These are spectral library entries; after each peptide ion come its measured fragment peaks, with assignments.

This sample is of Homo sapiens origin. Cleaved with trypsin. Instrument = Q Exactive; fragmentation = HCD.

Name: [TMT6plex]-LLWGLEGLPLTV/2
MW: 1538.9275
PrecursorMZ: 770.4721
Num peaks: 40
141.054 4
155.070 31
173.128 10
183.149 86 internal-LP-CO
201.123 5 y2-H2O
211.144 51 internal-LP
215.139 16 internal-LT
219.134 34 y2
230.170 39 tag ion
248.180 5
266.186 4
268.165 4 internal-GLP
291.222 4
294.181 13 internal-PLT-H2O
312.191 33 internal-PLT
314.207 17 y3-H2O
315.259 19 a1
343.254 52 b1
376.275 6
411.260 17 y4-H2O
428.343 5 a2
429.270 22 y4
456.338 72 b2
473.328 4
614.423 12 a3
642.417 42 b3
699.439 73 b4
750.684 4
784.527 6 a5
812.523 35 b5
913.570 5 a6
941.566 33 b6
998.586 100 b7
1083.676 14 a8
1084.677 18 a8 13C
1111.675 18 b8
1202.955 4
1376.063 4
1455.039 4
1537.111 4
Chance of being right: 99%

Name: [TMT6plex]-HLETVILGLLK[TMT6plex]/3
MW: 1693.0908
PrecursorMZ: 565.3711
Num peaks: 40
136.076 51
187.108 6
230.170 38 tag ion
235.145 14
263.140 6
305.182 13 b3++
345.198 10
346.700 41 b4-H2O++
355.706 31 b4++
367.229 21 b1
376.276 100 y1
378.167 8
382.237 6
391.242 8
396.235 10 b5-H2O++
405.240 9 b5++
458.281 12
480.314 10 b2
489.361 91 y2
529.319 23
586.341 10
588.429 15
602.445 10 y3
609.357 16 b3
612.357 36
630.367 54
659.467 40 y4
692.394 21 b4-H2O
701.439 8
703.457 22
710.405 37 b4
711.422 25
729.436 49
772.550 13 y5
781.478 7 a5
791.465 9 b5-H2O
809.473 30 b5
892.500 18
922.558 11 b6
1106.601 8
Chance of being right: 99%

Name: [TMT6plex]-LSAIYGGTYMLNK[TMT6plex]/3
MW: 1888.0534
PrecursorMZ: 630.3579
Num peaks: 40
136.076 100 Y immonium
198.087 9
217.137 7
219.113 11
221.092 6 internal-YG
230.170 57 tag ion
237.123 5
248.180 10
267.116 7
276.134 5
315.259 6 a1
333.155 5
343.254 14 b1
361.150 10
376.275 34 y1
417.750 6
430.286 17 b2
473.292 12 y2-NH3
473.328 9 a3
473.781 4
490.319 79 y2
501.287 5
501.323 63 b3
555.313 11
586.413 10 a4
603.402 58 y3
614.407 93 b4
734.442 25 y4
777.471 30 b5
815.417 10
834.492 14 b6
856.497 15
891.513 21 b7
897.502 5 y5
948.532 6
964.565 8 a8
969.586 4
974.550 34 b8-H2O
992.561 22 b8
1155.623 4 b9
Chance of being right: 99%

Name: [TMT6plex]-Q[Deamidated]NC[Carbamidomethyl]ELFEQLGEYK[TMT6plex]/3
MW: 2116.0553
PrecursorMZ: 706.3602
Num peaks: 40
120.081 57 F immonium
136.076 4 Y immonium
187.071 5 internal-GE
197.129 5
230.170 33 tag ion
233.165 4
240.098 15 internal-EQ-H2O
248.181 5
249.123 11 internal-FE-CO
258.108 6 internal-EQ
277.118 20 internal-FE
317.147 3
336.164 6
359.213 7 b1
373.155 3
376.276 45 y1
381.668 8
405.177 3 internal-FEQ
438.210 4
473.256 14 b2
490.283 4
539.339 52 y2
542.278 8
605.292 9 a3
633.286 17 b3
650.371 4 y3-H2O
668.382 16 y3
725.404 78 y4
734.334 21 a4
761.328 4
762.329 100 b4
838.488 18 y5
847.419 15 a5
875.413 88 b5
949.521 4 y6-NH3
994.487 8 a6
1022.482 24 b6
1123.529 4 a7
1151.526 17 b7
1279.583 6 b8
Chance of being right: 95%